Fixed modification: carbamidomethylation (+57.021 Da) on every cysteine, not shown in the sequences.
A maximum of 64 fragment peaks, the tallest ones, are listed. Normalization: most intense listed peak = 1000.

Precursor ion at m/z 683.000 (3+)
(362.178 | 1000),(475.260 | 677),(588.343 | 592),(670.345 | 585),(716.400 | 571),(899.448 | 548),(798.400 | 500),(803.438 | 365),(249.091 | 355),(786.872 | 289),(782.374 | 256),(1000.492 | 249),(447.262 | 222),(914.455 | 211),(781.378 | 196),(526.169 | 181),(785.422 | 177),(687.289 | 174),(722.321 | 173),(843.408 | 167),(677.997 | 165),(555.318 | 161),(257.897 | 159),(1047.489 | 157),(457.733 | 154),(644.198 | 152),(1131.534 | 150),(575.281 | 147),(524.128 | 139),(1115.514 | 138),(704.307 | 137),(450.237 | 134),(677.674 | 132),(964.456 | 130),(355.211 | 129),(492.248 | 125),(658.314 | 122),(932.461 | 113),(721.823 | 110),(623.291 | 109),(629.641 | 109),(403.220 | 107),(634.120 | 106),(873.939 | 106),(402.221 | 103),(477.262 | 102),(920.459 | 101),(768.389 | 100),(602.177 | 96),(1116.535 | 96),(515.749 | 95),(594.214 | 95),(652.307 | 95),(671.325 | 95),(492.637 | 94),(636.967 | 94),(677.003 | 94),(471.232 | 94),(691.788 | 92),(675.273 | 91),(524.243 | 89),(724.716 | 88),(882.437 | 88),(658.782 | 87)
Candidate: (-18.01)-EHLLLQSEDTTQDSLHAK (leaning, 75%); something unlisted (doubtful, 25%)
Measured neutral mass: 2045.978 Da
Annotation:
- y5, 555.318
- y6, 670.345
- y7, 798.400
- y8, 899.448
- y9, 1000.492
- y10, 1115.514
- y14++, 786.872
- y15++, 843.408
- b3, 362.178
- b4, 475.260
- b5, 588.343
- b6, 716.400
- b7, 803.438
- b7++, 402.221
- b8, 932.461
- b9, 1047.489
- y7-NH3, 781.378
- y13-NH3++, 721.823
- b7-H2O, 785.422
- b8-H2O, 914.455
- b8-H2O++, 457.733
- parent-H2O+++, 677.003
- y13-NH3++ isotope, 722.321

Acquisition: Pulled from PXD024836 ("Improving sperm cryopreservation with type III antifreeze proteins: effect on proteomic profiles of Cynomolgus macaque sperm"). Conditions of this sample: organism: Macaca fascicularis; material: sperm. Proteins were digested with trypsin. MS used: timsTOF Pro.